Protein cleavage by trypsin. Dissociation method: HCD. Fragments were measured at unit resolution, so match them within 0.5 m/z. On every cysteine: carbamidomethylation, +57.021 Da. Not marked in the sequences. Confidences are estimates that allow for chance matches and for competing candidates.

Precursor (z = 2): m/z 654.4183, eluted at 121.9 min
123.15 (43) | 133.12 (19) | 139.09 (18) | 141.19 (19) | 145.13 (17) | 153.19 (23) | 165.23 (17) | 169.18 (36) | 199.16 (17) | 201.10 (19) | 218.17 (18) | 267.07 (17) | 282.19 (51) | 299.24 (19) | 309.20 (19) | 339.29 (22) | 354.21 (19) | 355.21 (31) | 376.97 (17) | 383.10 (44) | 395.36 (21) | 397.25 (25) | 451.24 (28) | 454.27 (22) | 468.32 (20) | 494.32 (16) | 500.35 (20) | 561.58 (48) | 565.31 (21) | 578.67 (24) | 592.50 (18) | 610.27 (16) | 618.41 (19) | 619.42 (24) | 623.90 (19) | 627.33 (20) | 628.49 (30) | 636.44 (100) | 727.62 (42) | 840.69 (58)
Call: ADPALLVLALIAK
Posterior probability: 99%
Cleavages seen: 6 of 12
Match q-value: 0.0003
Protein: RNA-binding protein RO60 (rsr, Q9RUW8)
Residues: 96-108
Organism: Deinococcus radiodurans
Measured neutral mass: 1306.822 Da
Stretches of unproven order: A1-D2, P3-A4, L8-I11, A12-K13
Peak labels:
  840.69 y8
  561.58 y11^2
  727.62 y7
  169.18 b2-18
  355.21 b4
  628.49 y6
  468.32 b5
  218.17 y2